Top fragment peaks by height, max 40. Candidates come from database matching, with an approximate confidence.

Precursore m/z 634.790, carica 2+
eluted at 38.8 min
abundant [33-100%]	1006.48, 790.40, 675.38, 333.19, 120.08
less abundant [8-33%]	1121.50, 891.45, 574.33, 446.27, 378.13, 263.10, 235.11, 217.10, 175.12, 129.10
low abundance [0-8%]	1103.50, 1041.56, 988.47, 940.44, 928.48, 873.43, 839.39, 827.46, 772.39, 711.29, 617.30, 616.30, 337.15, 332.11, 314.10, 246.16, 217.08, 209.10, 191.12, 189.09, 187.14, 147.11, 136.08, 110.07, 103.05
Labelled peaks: 175.12 (y1); 246.16 (y2); 333.19 (y3); 446.27 (y4); 574.33 (y5); 675.38 (y6); 790.40 (y7); 891.45 (y8); 1006.48 (y9); 1121.50 (y10); 263.10 (b2); 378.13 (b3); 772.39 (y7-H2O); 873.43 (y8-H2O); 988.47 (y9-H2O); 1103.50 (y10-H2O); 235.11 (a2); 189.09 (int(DT-CO)); 217.08 (int(DT)); 314.10 (int(N(+0.98)DT-H2O)); 332.11 (int(N(+0.98)DT)); 120.08 (Imm-F)
Hits:
- FN(+0.98)DTDTQISAR - 99%
PTMs: deamidation on N2; Explained intensity: 83%; Cleavages seen: 10 of 10; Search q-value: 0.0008; Source protein: Protein translocase subunit SecD (secD, Q9KTY7); Precursor neutral mass: 1267.565 Da; Order not shown by the fragments: none

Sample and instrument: Sample organism: Vibrio cholerae O1 biovar El Tor str. N16961. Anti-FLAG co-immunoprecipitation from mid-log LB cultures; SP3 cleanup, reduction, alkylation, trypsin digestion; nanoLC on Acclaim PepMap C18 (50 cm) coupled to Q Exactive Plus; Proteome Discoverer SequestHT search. Experimental condition: material: cell lysate immunoprecipitate; genotype: wild type with SPA-tagged vcdP over-expression plasmid; treatment: anti-FLAG pull-down; medium: LB; time: mid-log phase. Peptides were generated by digestion with trypsin. The spectra come from Q Exactive Plus, and fragmentation was by HCD.